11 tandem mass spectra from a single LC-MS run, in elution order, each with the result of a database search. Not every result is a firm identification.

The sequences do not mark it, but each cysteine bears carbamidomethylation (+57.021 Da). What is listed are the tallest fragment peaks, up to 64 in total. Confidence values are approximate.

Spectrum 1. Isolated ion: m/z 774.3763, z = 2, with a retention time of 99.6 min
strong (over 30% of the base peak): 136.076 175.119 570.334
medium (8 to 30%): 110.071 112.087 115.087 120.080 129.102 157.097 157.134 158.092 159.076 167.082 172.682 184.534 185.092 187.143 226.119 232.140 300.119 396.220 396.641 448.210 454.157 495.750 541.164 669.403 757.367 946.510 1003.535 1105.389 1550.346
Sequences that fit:
#1 TGSPSDGNYVPQLGR - near certain
Backbone bonds with an ion: 7 of 14
From protein: Flagellar associated protein (CHLRE_02g077800v5, A0A2K3E0C1)
Protein positions: 702-716
Order not shown by the fragments: T1-G2, S3-D6, N8-Y9, P11-L13
Interpreted peaks: 112.087 imm. R-NH3, 136.076 imm. Y, 157.097 internal-SP-CO, 158.092 y1-NH3+, 159.076 b2+, 167.082 internal-SP-H2O, 175.119 y1+, 185.092 internal-SP, 226.119 internal-PQ, 232.140 y2+, 300.119 internal-PSD, 396.220 internal-PQLG, 570.334 y5+, 669.403 y6+, 946.510 y8+, 1003.535 y9+

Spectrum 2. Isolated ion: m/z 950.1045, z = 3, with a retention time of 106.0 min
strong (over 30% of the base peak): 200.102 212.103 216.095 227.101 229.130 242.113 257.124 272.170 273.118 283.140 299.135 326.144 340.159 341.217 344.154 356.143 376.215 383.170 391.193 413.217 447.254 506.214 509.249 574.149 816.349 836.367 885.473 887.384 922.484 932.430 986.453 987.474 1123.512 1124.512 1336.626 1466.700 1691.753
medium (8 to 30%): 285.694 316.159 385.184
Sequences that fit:
#1 SGAGALGAGGAAAEDPEEGGVHVAFYDSER isolated at M+1 - very likely
Backbone bonds with an ion: 11 of 29
From protein: Uncharacterized protein (CHLRE_12g529700v5, A0A2K3D4Q8)
Protein positions: 506-535
Order not shown by the fragments: S1-A3, L6-D15, P16-E18, G19-V21, F25-Y26, S28-R30
Interpreted peaks: 200.102 internal-AGA, 216.095 b3+, 257.124 internal-GAGA, 273.118 b4+, 316.159 a5+, 326.144 b5-H2O+, 344.154 b5+, 356.143 internal-PEE, 391.193 y3+, 506.214 y4+, 816.349 y6+, 887.384 y7+, 986.453 y8+, 1123.512 y9+, 1124.512 y9+ isotope, 1336.626 y12+, 1691.753 y15+

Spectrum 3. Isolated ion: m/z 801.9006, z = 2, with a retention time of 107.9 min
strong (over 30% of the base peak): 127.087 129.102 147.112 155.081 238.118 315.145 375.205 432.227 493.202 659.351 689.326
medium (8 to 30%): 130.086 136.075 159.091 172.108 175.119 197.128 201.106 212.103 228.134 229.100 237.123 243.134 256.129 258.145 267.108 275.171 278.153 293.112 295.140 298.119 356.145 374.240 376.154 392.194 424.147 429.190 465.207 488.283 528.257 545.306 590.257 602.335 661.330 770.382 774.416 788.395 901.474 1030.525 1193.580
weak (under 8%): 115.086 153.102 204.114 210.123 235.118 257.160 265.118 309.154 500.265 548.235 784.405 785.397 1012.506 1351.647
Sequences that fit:
#1 PGPGTYELEGGLGPMK - near certain
Backbone bonds with an ion: 14 of 15
From protein: Uncharacterized protein (CHLRE_06g261900v5, A8HXB8)
Protein positions: 98-113
Order not shown by the fragments: P1-G2
Interpreted peaks: 127.087 a2+, 129.102 y1-H2O+, 130.086 y1-NH3+, 136.075 imm. Y, 147.112 y1+, 155.081 b2+, 201.106 internal-PM-CO, 212.103 internal-GPG, 228.134 internal-GGL, 229.100 internal-PM, 237.123 internal-TY-CO, 238.118 internal-PGT-H2O, 243.134 internal-EL, 256.129 internal-PGT, 265.118 internal-TY, 278.153 y2+, 293.112 internal-YE, 309.154 b4+, 375.205 y3+, 392.194 b5-H2O+, 432.227 y4+, 545.306 y5+, 548.235 internal-PGTYE, 602.335 y6+, 659.351 y7+, 770.382 y8-H2O+, 788.395 y8+, 901.474 y9+, 1012.506 y10-H2O+, 1030.525 y10+, 1193.580 y11+, 1351.647 y13+

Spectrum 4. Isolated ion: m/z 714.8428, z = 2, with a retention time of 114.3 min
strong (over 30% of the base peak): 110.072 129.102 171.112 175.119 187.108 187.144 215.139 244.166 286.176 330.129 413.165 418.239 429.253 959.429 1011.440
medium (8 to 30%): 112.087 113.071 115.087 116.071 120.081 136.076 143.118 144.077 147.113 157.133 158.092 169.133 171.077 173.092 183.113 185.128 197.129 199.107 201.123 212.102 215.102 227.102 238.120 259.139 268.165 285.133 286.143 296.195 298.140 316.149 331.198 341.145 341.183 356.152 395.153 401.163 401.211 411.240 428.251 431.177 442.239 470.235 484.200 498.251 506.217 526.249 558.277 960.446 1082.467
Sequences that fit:
#1 PTDRPAEEDAATR - near certain
Backbone bonds with an ion: 6 of 12
From protein: EFHB C-terminal EF-hand domain-containing protein (CHLRE_18g749947v5, A0A2K3CNK8)
Protein positions: 151-163
Order not shown by the fragments: P1-T2, P5-D9, A11-T12
Interpreted peaks: 112.087 imm. R-NH3, 158.092 y1-NH3+, 171.112 a2+, 175.119 y1+, 199.107 b2+, 259.139 y2-NH3+, 286.143 a3+, 298.140 internal-PAE, 330.129 internal-AEE, 401.211 y4-NH3+, 418.239 y4+, 442.239 a4+, 470.235 b4+, 506.217 b9++, 558.277 y10++, 959.429 y9+, 1011.440 b9+, 1082.467 b10+

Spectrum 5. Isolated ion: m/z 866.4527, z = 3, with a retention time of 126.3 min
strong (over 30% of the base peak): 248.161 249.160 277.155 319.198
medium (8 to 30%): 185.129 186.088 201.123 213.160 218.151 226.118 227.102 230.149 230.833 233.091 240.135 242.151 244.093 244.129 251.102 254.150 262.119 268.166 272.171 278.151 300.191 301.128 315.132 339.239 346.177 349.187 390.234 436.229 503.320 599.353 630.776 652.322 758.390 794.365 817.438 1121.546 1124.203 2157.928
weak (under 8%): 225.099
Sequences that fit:
#1 LYSANEDKDTVYHSGISLVIAATK isolated at M+2 - toss-up
Interpreted peaks: 226.118 internal-AAT-H2O, 230.149 y2-H2O+, 244.129 internal-AAT, 248.161 y2+, 249.160 a2+, 277.155 b2+, 300.191 internal-SLV, 315.132 internal-ANE, 319.198 y3+, 346.177 b3-H2O+, 390.234 y4+, 503.320 y5+

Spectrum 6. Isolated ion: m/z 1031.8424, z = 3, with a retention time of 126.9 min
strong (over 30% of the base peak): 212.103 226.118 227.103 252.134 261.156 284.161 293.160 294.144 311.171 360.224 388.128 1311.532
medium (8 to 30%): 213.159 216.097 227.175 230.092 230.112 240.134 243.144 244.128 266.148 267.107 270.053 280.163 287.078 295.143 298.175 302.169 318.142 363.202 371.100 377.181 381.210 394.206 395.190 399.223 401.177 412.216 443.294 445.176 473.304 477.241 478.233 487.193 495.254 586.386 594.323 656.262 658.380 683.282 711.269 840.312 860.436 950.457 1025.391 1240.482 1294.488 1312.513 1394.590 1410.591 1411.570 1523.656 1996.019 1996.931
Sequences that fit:
#1 NPVTT[Dehydrated]VTQCVPEM[Oxidation]SEHEANTNAVILVNK - long shot
#2 NPVT[Dehydrated]TVTQCVPEM[Oxidation]SEHEANTNAVILVNK - long shot
Same sequence; the site is what is uncertain.
Interpreted peaks under the best match: 212.103 b2+, 243.144 y2-H2O+, 244.128 y2-NH3+, 261.156 y2+, 266.148 internal-VTT[Dehydrated]-H2O, 280.163 internal-PVT-H2O, 284.161 internal-VTT[Dehydrated], 293.160 b3-H2O+, 294.144 b3-NH3+, 298.175 internal-PVT, 311.171 b3+, 360.224 y3+, 381.210 internal-PVTT[Dehydrated], 394.206 b4-H2O+, 395.190 b4-NH3+, 401.177 internal-ANTN, 412.216 b4+, 473.304 y4+, 477.241 b5-H2O+, 478.233 b5-NH3+, 495.254 b5+, 586.386 y5+, 594.323 b6+

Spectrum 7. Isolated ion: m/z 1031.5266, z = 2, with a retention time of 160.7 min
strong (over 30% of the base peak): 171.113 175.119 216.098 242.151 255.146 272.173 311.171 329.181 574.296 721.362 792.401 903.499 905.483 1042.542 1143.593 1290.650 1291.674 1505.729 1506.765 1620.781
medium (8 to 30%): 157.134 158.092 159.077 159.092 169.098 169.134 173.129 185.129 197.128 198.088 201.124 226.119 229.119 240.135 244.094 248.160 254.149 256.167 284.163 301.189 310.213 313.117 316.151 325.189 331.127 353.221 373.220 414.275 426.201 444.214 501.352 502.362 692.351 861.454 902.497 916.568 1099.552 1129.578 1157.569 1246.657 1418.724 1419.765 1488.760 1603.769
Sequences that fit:
#1 IGASIDSQFTHLAFSNTPR - near certain
Backbone bonds with an ion: 16 of 18
From protein: Peroxiredoxin (CHLRE_02g114600v5, A8I2V3)
Protein positions: 70-88
Order not shown by the fragments: I1-G2, S15-N16
Interpreted peaks: 157.134 internal-LA-CO, 158.092 y1-NH3+, 159.077 internal-AS, 171.113 b2+, 173.129 internal-SI-CO, 175.119 y1+, 185.129 internal-LA, 198.088 internal-SQ-H2O, 201.124 internal-SI, 216.098 internal-SQ, 229.119 internal-ID, 242.151 b3+, 255.146 y2-NH3+, 272.173 y2+, 301.189 a4+, 311.171 b4-H2O+, 313.117 internal-DSQ-H2O, 316.151 internal-SID, 329.181 b4+, 331.127 internal-DSQ, 373.220 y3+, 574.296 y5+, 721.362 y6+, 792.401 y7+, 905.483 y8+, 1042.542 y9+, 1143.593 y10+, 1157.569 b11+, 1290.650 y11+, 1418.724 y12+, 1488.760 b14+, 1505.729 y13+, 1603.769 y14-NH3+, 1620.781 y14+

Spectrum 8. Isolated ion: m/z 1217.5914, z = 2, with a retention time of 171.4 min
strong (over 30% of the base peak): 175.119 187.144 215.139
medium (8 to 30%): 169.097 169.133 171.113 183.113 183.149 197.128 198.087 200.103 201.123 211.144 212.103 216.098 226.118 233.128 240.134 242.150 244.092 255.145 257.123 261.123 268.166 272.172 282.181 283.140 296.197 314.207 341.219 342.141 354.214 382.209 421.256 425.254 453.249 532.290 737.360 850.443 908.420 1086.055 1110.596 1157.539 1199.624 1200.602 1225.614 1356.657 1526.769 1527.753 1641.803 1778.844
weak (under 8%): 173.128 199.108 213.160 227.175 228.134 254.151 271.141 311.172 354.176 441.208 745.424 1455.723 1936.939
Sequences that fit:
#1 VAAQQSAHDAVMDFILSGGDFVR - near certain
Backbone bonds with an ion: 14 of 22
Order not shown by the fragments: V1-A2, S6-A7, F14-I15, S17-D20, F21-V22
Interpreted peaks: 171.113 b2+, 175.119 y1+, 242.150 b3+, 271.141 internal-AAQ, 296.197 internal-ILS-H2O, 314.207 internal-ILS, 421.256 y3+, 737.360 y7+, 850.443 y8+, 908.420 b9+, 1110.596 y10+, 1225.614 y11+, 1356.657 y12+, 1455.723 y13+, 1526.769 y14+, 1641.803 y15+, 1778.844 y16+, 1936.939 y18+

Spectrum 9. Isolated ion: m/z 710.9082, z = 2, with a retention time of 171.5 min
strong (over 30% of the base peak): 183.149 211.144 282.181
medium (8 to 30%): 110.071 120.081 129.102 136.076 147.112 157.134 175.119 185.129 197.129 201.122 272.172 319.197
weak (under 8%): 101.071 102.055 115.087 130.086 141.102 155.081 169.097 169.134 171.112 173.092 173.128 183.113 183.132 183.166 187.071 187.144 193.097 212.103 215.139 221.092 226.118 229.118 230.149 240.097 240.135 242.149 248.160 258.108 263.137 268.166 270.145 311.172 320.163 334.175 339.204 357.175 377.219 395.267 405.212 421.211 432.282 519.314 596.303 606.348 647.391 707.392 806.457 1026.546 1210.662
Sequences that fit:
#1 PIALGYVTSSIATK - near certain
Backbone bonds with an ion: 11 of 13
Order not shown by the fragments: P1-I2, G5-Y6
Interpreted peaks: 129.102 y1-H2O+, 130.086 y1-NH3+, 136.076 imm. Y, 147.112 y1+, 155.081 internal-AT-H2O, 157.134 internal-IA-CO, 171.112 internal-LG, 173.092 internal-AT, 173.128 internal-VT-CO, 183.113 internal-VT-H2O, 183.149 a2+, 185.129 internal-IA, 193.097 internal-GY-CO, 201.122 internal-VT, 211.144 b2+, 221.092 internal-GY, 230.149 y2-H2O+, 242.149 internal-ALG, 248.160 y2+, 263.137 internal-YV, 282.181 b3+, 319.197 y3+, 320.163 internal-GYV, 334.175 internal-LGY, 395.267 b4+, 405.212 internal-ALGY, 432.282 y4+, 519.314 y5+, 606.348 y6+, 707.392 y7+, 806.457 y8+, 1026.546 y10+, 1210.662 y12+

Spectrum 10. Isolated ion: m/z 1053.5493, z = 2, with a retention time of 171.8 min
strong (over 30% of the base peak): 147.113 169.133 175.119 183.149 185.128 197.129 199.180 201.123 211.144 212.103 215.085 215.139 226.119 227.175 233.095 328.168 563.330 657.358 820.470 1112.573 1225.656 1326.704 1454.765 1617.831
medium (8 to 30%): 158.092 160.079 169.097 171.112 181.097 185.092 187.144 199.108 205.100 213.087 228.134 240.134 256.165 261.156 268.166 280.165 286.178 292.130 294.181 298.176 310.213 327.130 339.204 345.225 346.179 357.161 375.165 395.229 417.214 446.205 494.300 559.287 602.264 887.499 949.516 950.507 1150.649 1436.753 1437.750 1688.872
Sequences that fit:
#1 MTIAAYQTLYESAVAFGIR isolated at M+1 - near certain
Backbone bonds with an ion: 13 of 18
Order not shown by the fragments: M1-T2, S12-V14, A15-F16, G17-I18
Interpreted peaks: 158.092 y1-NH3+, 175.119 y1+, 205.100 a2+, 215.085 b2-H2O+, 233.095 b2+, 256.165 internal-IAA, 268.166 internal-TIA-H2O, 286.178 internal-TIA, 328.168 b3-H2O+, 345.225 y3+, 346.179 b3+, 417.214 b4+, 563.330 y5+, 820.470 y8+, 949.516 y9+, 1112.573 y10+, 1225.656 y11+, 1326.704 y12+, 1436.753 y13-H2O+, 1437.750 y13-NH3+, 1454.765 y13+, 1617.831 y14+, 1688.872 y15+

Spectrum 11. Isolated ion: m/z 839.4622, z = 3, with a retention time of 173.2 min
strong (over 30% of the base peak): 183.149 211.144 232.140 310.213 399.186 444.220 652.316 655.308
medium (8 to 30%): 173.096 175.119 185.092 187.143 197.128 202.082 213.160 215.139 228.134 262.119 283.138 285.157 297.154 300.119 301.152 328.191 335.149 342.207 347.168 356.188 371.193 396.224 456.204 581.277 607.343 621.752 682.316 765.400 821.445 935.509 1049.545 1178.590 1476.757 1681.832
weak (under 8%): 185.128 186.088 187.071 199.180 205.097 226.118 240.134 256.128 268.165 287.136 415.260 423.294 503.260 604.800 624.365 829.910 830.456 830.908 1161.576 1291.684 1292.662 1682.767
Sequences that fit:
#1 PLVLNSVIGFGGAIENGLIAHPDGR - near certain
Backbone bonds with an ion: 15 of 24
Order not shown by the fragments: P1-L2, N5-F10, G11-A13, G17-L18
Interpreted peaks: 175.119 y1+, 183.149 a2+, 185.128 internal-AI, 186.088 internal-GGA, 202.082 internal-NS, 205.097 internal-GF, 211.144 b2+, 213.160 internal-LV, 228.134 internal-LN, 232.140 y2+, 262.119 internal-GFG, 283.138 internal-NSV-H2O, 285.157 internal-NGL, 301.152 internal-NSV, 310.213 b3+, 347.168 y3+, 371.193 internal-GAIE, 423.294 b4+, 444.220 y4+, 581.277 y5+, 607.343 b6-NH3+, 652.316 y6+, 765.400 y7+, 935.509 y9+, 1049.545 y10+, 1178.590 y11+, 1291.684 y12+, 1476.757 y15+

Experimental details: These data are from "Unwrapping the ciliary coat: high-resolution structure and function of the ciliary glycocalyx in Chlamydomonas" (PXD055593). Sample origin: Chlamydomonas reinhardtii. Recorded for this sample: strain: M32; genotype: wild type; material: isolated cilia. Proteolytic enzyme: trypsin. Mass spectrometer Q Exactive HF, fragmentation HCD.